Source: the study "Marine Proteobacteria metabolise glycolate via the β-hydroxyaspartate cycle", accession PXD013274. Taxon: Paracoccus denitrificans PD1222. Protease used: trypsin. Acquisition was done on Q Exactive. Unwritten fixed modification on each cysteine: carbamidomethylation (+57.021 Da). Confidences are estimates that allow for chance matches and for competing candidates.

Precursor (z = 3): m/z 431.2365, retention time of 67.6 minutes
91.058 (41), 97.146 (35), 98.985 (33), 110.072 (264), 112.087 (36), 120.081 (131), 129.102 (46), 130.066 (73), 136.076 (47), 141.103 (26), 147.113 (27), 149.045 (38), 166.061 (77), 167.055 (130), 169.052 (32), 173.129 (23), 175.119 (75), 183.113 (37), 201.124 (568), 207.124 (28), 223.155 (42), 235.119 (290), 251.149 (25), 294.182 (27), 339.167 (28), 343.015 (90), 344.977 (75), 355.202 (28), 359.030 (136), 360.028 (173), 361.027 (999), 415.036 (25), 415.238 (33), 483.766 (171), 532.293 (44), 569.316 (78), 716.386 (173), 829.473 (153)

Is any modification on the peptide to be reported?
Nope.

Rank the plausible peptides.
DLPHLFHSLGR (firm, 99%)

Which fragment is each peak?
110.072 imm. H | 112.087 imm. R-17 | 120.081 imm. F | 175.119 y1 | 201.124 a2 | 415.238 y7^2 | 483.766 y8^2 | 532.293 y9^2 | 569.316 y5 | 716.386 y6 | 829.473 y7

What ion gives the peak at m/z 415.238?
m/z 415.238 = y7^2; the last 7 residues (LFHSLGR), charge 2+.

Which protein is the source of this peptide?
Twin-arginine translocation protein, TatB subunit (Pden_0908, A1B0H5), residues 24 to 34.

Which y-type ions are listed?
y1, y5, y6, y7, y8 and y9.

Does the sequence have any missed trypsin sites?
Zero.